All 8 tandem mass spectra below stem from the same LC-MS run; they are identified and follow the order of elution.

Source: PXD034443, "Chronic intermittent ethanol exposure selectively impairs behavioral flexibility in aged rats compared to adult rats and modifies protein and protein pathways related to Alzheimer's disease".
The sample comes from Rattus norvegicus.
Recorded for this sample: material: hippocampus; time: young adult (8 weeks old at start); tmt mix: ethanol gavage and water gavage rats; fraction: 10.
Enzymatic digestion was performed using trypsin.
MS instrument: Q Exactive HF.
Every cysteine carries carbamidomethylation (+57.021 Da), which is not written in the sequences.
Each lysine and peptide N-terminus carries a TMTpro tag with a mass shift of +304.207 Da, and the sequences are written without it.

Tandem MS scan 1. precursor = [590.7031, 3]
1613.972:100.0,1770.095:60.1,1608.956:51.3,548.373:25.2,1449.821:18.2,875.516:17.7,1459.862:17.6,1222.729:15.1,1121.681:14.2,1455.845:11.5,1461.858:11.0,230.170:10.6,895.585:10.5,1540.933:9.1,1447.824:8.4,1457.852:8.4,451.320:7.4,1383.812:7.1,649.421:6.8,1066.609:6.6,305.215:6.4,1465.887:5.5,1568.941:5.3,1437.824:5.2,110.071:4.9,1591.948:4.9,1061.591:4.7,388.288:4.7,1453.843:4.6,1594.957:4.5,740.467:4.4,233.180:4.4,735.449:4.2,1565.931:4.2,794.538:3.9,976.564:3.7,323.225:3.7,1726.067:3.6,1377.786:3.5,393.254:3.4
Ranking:
1. GKTPETPK [0.99]
Molecular formula: C61[13C]21H139N13[15N]6O22; Precursor error: +0.3 ppm; Matched intensity: 34%; Bonds covered: 5 of 7; Order taken from the database: G1-K2, P4-E5
Annotated peaks:
1613.972:100.0 ?,1770.095:60.1 p,1608.956:51.3 ?,548.373:25.2 y2,1449.821:18.2 ?,875.516:17.7 y5,1459.862:17.6 ?,1222.729:15.1 b6,1121.681:14.2 b5,1455.845:11.5 ?,1461.858:11.0 ?,230.170:10.6 ?,895.585:10.5 b3,1540.933:9.1 ?,1447.824:8.4 ?,1457.852:8.4 ?,451.320:7.4 y1,1383.812:7.1 ?,649.421:6.8 y3,1066.609:6.6 ?,305.215:6.4 cleaved tag,1465.887:5.5 ?,1568.941:5.3 ?,1437.824:5.2 ?,110.071:4.9 ?,1591.948:4.9 ?,1061.591:4.7 ?,388.288:4.7 ?,1453.843:4.6 ?,1594.957:4.5 ?,740.467:4.4 ?,233.180:4.4 ?,735.449:4.2 ?,1565.931:4.2 ?,794.538:3.9 b2,976.564:3.7 y6,323.225:3.7 ?,1726.067:3.6 ?,1377.786:3.5 ?,393.254:3.4 ?

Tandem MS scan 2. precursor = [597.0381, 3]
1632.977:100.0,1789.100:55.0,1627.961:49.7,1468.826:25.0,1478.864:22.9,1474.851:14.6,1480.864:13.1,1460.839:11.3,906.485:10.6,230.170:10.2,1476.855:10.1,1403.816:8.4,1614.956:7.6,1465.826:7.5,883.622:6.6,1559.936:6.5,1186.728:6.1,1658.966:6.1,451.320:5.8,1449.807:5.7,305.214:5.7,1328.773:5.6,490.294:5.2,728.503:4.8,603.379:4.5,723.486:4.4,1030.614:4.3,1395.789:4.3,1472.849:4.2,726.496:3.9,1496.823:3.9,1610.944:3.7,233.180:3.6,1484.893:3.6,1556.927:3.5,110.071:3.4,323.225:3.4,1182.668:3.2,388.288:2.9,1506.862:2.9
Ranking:
1. GQITSDKK [0.90]
Molecular formula: C60[13C]21H140N14[15N]6O23; Precursor error: -0.1 ppm; Matched intensity: 21%; Bonds covered: 4 of 7; Order taken from the database: G1-Q2, T4-D6
Annotated peaks:
1632.977:100.0 ?,1789.100:55.0 p,1627.961:49.7 ?,1468.826:25.0 ?,1478.864:22.9 ?,1474.851:14.6 ?,1480.864:13.1 ?,1460.839:11.3 ?,906.485:10.6 b6,230.170:10.2 ?,1476.855:10.1 ?,1403.816:8.4 ?,1614.956:7.6 ?,1465.826:7.5 ?,883.622:6.6 y2,1559.936:6.5 ?,1186.728:6.1 y5,1658.966:6.1 ?,451.320:5.8 y1,1449.807:5.7 ?,305.214:5.7 cleaved tag,1328.773:5.6 ?,490.294:5.2 b2,728.503:4.8 ?,603.379:4.5 b3,723.486:4.4 ?,1030.614:4.3 ?,1395.789:4.3 ?,1472.849:4.2 ?,726.496:3.9 ?,1496.823:3.9 ?,1610.944:3.7 ?,233.180:3.6 ?,1484.893:3.6 ?,1556.927:3.5 ?,110.071:3.4 ?,323.225:3.4 ?,1182.668:3.2 ?,388.288:2.9 ?,1506.862:2.9 ?

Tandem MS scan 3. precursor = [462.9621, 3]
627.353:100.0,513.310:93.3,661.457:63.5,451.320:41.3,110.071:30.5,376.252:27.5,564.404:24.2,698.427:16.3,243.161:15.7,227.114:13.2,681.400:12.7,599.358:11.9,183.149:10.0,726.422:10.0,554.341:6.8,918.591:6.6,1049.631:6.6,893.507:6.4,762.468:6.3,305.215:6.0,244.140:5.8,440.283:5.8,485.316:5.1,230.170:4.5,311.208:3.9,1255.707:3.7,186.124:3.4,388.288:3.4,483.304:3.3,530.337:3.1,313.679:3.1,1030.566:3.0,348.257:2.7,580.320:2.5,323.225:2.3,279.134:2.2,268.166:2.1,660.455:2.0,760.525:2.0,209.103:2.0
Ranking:
1. AHNVPLK [0.99]
Molecular formula: C51[13C]14H109N13[15N]4O15; Precursor error: +0.3 ppm; Matched intensity: 76%; Bonds covered: 6 of 6; Order taken from the database: none
Annotated peaks:
627.353:100.0 b3,513.310:93.3 b2,661.457:63.5 y3,451.320:41.3 y1,110.071:30.5 imm H,376.252:27.5 b1,564.404:24.2 y2,698.427:16.3 a4,243.161:15.7 ?,227.114:13.2 ?,681.400:12.7 ?,599.358:11.9 a3,183.149:10.0 ?,726.422:10.0 b4,554.341:6.8 ?,918.591:6.6 ?,1049.631:6.6 ?,893.507:6.4 ?,762.468:6.3 ?,305.215:6.0 cleaved tag,244.140:5.8 ?,440.283:5.8 ?,485.316:5.1 a2,230.170:4.5 ?,311.208:3.9 ?,1255.707:3.7 ?,186.124:3.4 ?,388.288:3.4 ?,483.304:3.3 ?,530.337:3.1 ?,313.679:3.1 ?,1030.566:3.0 ?,348.257:2.7 a1,580.320:2.5 ?,323.225:2.3 ?,279.134:2.2 ?,268.166:2.1 ?,660.455:2.0 ?,760.525:2.0 y4,209.103:2.0 ?

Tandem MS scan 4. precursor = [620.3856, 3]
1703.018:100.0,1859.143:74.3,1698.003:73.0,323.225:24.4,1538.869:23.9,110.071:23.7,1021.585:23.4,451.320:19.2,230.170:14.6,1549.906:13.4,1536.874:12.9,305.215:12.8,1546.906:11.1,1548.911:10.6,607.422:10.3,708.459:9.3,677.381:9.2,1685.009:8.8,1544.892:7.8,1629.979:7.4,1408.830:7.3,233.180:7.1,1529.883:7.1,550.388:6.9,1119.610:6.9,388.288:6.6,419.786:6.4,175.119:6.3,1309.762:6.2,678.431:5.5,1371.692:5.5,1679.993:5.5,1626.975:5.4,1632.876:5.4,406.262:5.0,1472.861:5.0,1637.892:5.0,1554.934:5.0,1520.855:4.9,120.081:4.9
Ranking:
1. TKPSEGTVK [0.90]
Molecular formula: C64[13C]21H146N14[15N]6O24; Precursor error: +0.2 ppm; Matched intensity: 28%; Bonds covered: 5 of 8; Order taken from the database: P3-E5, G6-T7
Annotated peaks:
1703.018:100.0 ?,1859.143:74.3 p,1698.003:73.0 ?,323.225:24.4 ?,1538.869:23.9 ?,110.071:23.7 ?,1021.585:23.4 y7,451.320:19.2 y1,230.170:14.6 ?,1549.906:13.4 ?,1536.874:12.9 ?,305.215:12.8 cleaved tag,1546.906:11.1 ?,1548.911:10.6 ?,607.422:10.3 ?,708.459:9.3 y4,677.381:9.2 ?,1685.009:8.8 ?,1544.892:7.8 ?,1629.979:7.4 ?,1408.830:7.3 b8,233.180:7.1 ?,1529.883:7.1 ?,550.388:6.9 y2,1119.610:6.9 ?,388.288:6.6 ?,419.786:6.4 b2++,175.119:6.3 ?,1309.762:6.2 b7,678.431:5.5 ?,1371.692:5.5 ?,1679.993:5.5 ?,1626.975:5.4 ?,1632.876:5.4 ?,406.262:5.0 b1,1472.861:5.0 ?,1637.892:5.0 ?,1554.934:5.0 ?,1520.855:4.9 ?,120.081:4.9 ?

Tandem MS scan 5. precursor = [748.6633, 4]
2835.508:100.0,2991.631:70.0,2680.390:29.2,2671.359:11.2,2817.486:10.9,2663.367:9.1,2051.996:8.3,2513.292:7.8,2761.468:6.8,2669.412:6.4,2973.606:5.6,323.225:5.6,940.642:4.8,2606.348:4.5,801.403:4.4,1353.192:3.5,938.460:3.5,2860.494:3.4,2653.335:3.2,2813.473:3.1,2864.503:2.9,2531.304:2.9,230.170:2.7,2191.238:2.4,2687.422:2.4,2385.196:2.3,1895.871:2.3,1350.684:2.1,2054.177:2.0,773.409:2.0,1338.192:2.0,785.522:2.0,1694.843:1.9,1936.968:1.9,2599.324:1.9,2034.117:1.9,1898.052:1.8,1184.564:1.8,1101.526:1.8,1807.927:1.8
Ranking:
1. RGQTCVVHYTGMLEDGKK [0.90]
Molecular formula: C111[13C]21H218N30[15N]6O37S2; Precursor error: -0.4 ppm; Matched intensity: 29%; Bonds covered: 5 of 17; Order taken from the database: G2-M12, G16-K18
Annotated peaks:
2835.508:100.0 ?,2991.631:70.0 p,2680.390:29.2 ?,2671.359:11.2 ?,2817.486:10.9 ?,2663.367:9.1 ?,2051.996:8.3 b15,2513.292:7.8 y17-H2O,2761.468:6.8 ?,2669.412:6.4 ?,2973.606:5.6 ?,323.225:5.6 ?,940.642:4.8 y3,2606.348:4.5 ?,801.403:4.4 ?,1353.192:3.5 ?,938.460:3.5 ?,2860.494:3.4 ?,2653.335:3.2 ?,2813.473:3.1 ?,2864.503:2.9 ?,2531.304:2.9 y17,230.170:2.7 ?,2191.238:2.4 ?,2687.422:2.4 ?,2385.196:2.3 ?,1895.871:2.3 ?,1350.684:2.1 ?,2054.177:2.0 ?,773.409:2.0 ?,1338.192:2.0 ?,785.522:2.0 ?,1694.843:1.9 b12,1936.968:1.9 b14,2599.324:1.9 ?,2034.117:1.9 ?,1898.052:1.8 ?,1184.564:1.8 ?,1101.526:1.8 ?,1807.927:1.8 b13

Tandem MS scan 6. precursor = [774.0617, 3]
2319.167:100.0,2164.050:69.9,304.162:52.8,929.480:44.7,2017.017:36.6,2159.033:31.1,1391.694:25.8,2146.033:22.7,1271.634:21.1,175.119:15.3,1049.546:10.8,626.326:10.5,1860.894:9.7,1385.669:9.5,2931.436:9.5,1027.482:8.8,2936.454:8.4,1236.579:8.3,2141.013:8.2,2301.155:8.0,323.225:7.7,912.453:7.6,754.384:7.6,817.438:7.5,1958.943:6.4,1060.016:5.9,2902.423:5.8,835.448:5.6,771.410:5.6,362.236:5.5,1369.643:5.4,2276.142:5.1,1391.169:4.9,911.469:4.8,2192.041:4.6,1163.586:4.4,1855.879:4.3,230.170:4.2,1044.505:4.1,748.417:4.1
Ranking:
1. GPTSTSVDNIDGTPVRDER [0.99]
Molecular formula: C89[13C]7H159N27[15N]2O37; Precursor error: +0.2 ppm; Matched intensity: 46%; Bonds covered: 10 of 18; Order taken from the database: P2-T5, V7-D8, G12-T13, P14-D17
Annotated peaks:
2319.167:100.0 ?,2164.050:69.9 ?,304.162:52.8 y2,929.480:44.7 y8,2017.017:36.6 b17,2159.033:31.1 ?,1391.694:25.8 b11,2146.033:22.7 ?,1271.634:21.1 y11,175.119:15.3 y1,1049.546:10.8 b8,626.326:10.5 ?,1860.894:9.7 ?,1385.669:9.5 ?,2931.436:9.5 ?,1027.482:8.8 y9-NH3,2936.454:8.4 ?,1236.579:8.3 ?,2141.013:8.2 ?,2301.155:8.0 ?,323.225:7.7 ?,912.453:7.6 y8-NH3,754.384:7.6 y6-NH3,817.438:7.5 b6-H2O,1958.943:6.4 y18,1060.016:5.9 ?,2902.423:5.8 ?,835.448:5.6 b6,771.410:5.6 y6,362.236:5.5 b1,1369.643:5.4 y12-NH3,2276.142:5.1 ?,1391.169:4.9 ?,911.469:4.8 y8-H2O,2192.041:4.6 ?,1163.586:4.4 b9,1855.879:4.3 ?,230.170:4.2 ?,1044.505:4.1 y9,748.417:4.1 b5

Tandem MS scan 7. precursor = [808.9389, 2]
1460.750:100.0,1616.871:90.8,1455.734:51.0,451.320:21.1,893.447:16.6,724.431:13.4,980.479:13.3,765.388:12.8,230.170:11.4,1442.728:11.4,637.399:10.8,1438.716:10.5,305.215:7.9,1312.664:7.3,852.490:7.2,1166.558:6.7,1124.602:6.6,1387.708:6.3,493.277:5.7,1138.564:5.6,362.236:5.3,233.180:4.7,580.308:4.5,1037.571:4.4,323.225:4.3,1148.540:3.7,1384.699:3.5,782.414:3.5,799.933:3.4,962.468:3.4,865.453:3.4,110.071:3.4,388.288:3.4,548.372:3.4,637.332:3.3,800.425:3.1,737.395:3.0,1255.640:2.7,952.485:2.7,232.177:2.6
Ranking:
1. GMSGQQSWK [0.99]
Molecular formula: C58[13C]14H115N15[15N]4O20S; Precursor error: -0.3 ppm; Matched intensity: 54%; Bonds covered: 8 of 8; Order taken from the database: none
Annotated peaks:
1460.750:100.0 ?,1616.871:90.8 p,1455.734:51.0 ?,451.320:21.1 y1,893.447:16.6 b6,724.431:13.4 y3,980.479:13.3 b7,765.388:12.8 b5,230.170:11.4 ?,1442.728:11.4 ?,637.399:10.8 y2,1438.716:10.5 ?,305.215:7.9 cleaved tag,1312.664:7.3 ?,852.490:7.2 y4,1166.558:6.7 b8,1124.602:6.6 y7,1387.708:6.3 ?,493.277:5.7 b2,1138.564:5.6 a8,362.236:5.3 b1,233.180:4.7 ?,580.308:4.5 b3,1037.571:4.4 y6,323.225:4.3 ?,1148.540:3.7 b8-H2O,1384.699:3.5 ?,782.414:3.5 ?,799.933:3.4 p-H2O++,962.468:3.4 b7-H2O,865.453:3.4 a6,110.071:3.4 ?,388.288:3.4 ?,548.372:3.4 ?,637.332:3.3 b4,800.425:3.1 p-NH3++,737.395:3.0 a5,1255.640:2.7 y8,952.485:2.7 a7,232.177:2.6 ?

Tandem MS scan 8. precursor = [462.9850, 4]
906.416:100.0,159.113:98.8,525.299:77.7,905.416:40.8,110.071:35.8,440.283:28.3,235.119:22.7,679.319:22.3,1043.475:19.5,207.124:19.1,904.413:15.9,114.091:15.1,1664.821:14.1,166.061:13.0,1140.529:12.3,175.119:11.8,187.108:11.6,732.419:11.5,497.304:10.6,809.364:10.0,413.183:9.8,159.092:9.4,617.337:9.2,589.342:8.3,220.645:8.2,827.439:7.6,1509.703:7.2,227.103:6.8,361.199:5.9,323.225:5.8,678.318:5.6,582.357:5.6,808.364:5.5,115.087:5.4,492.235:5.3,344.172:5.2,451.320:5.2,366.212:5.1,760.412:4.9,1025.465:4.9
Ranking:
1. SVGYPHPEWMWR [0.90]
Molecular formula: C81[13C]7H122N20[15N]2O20S; Precursor error: +0.4 ppm; Matched intensity: 13%; Bonds covered: 5 of 11; Order taken from the database: S1-H6, P7-E8
Annotated peaks:
906.416:100.0 ?,159.113:98.8 ?,525.299:77.7 ?,905.416:40.8 ?,110.071:35.8 imm H,440.283:28.3 ?,235.119:22.7 ?,679.319:22.3 ?,1043.475:19.5 ?,207.124:19.1 ?,904.413:15.9 y6,114.091:15.1 ?,1664.821:14.1 ?,166.061:13.0 ?,1140.529:12.3 ?,175.119:11.8 y1,187.108:11.6 ?,732.419:11.5 ?,497.304:10.6 ?,809.364:10.0 ?,413.183:9.8 ?,159.092:9.4 imm W,617.337:9.2 ?,589.342:8.3 ?,220.645:8.2 ?,827.439:7.6 ?,1509.703:7.2 ?,227.103:6.8 ?,361.199:5.9 y2,323.225:5.8 ?,678.318:5.6 y4,582.357:5.6 ?,808.364:5.5 ?,115.087:5.4 ?,492.235:5.3 y3,344.172:5.2 y2-NH3,451.320:5.2 ?,366.212:5.1 ?,760.412:4.9 ?,1025.465:4.9 ?